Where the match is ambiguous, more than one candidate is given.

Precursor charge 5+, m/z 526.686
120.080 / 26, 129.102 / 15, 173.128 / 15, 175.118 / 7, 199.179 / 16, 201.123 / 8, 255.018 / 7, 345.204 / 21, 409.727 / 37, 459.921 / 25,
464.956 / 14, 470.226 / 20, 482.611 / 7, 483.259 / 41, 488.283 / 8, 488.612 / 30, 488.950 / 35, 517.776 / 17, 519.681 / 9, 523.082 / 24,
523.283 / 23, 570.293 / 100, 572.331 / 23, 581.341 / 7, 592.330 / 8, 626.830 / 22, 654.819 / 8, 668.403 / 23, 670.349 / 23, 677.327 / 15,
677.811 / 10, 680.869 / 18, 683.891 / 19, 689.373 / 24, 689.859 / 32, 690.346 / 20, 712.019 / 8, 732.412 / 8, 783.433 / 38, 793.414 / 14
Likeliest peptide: IRLLGDDLKHESLSSFELSASRR
Confidence: confident
Next best: nothing close
Modifications: none; Elemental formula: C113H189N35O37; Explained intensity: 64%; Residues whose order the peaks leave open: I1-L4, G5-D6, L8-H10, L18-R22
Interpreted peaks: y10 2+ 570.293, y8 2+ 483.259, b7 783.433, y7 2+ 409.727, immonium F 120.080, b12 3+ 459.921, b12 2+ 689.373, precursor-H2O 5+ 523.082, b10-H2O 2+ 572.331, y12 2+ 670.349, b6 668.403, precursor-NH3 5+ 523.283, y11 2+ 626.830, y6 2+ 345.204, b12-NH3 2+ 680.869, y9-H2O 2+ 517.776, int SL-CO 173.128, y19 3+ 712.019, int SL 201.123, y1 175.118, b10 2+ 581.341

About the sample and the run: The biological source of the sample is Homo sapiens. The protease used was trypsin. Acquired with HCD fragmentation.